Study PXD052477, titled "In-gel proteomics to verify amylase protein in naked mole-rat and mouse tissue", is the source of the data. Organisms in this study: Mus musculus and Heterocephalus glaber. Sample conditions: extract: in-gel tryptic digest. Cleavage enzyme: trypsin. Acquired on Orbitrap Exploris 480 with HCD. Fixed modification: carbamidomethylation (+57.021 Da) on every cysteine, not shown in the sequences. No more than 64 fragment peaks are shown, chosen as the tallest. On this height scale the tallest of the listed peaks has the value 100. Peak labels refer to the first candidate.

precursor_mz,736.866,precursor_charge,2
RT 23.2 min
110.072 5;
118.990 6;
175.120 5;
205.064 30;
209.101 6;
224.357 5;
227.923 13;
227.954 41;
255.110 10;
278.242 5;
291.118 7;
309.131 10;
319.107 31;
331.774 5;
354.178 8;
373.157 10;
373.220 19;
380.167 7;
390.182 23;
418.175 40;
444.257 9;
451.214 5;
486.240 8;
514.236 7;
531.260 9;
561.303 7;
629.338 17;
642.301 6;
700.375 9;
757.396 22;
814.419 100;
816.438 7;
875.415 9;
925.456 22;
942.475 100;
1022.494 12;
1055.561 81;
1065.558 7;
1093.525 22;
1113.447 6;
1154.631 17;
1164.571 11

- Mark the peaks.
  y1 +R = 175.120; y3 +PT = 373.220; y4 +A = 444.257; y6 +GQ = 629.338; y7 +A = 700.375; y8 +G = 757.396; y9 +G = 814.419; y10 +Q = 942.475; y11 +L = 1055.561; y12 +V = 1154.631; b2 +M[Oxidation]G = 205.064; b3 +N = 319.107; b4 +V = 418.175; b5 +L = 531.260; y10-NH3 = 925.456; b3-CH4SO = 255.110; b4-CH4SO = 354.178; b5-NH3 = 514.236; a4 = 390.182

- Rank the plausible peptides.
  M[Oxidation]GNVLQGGAGQAPTR
Estimated probability: 99%
Other candidates: n/a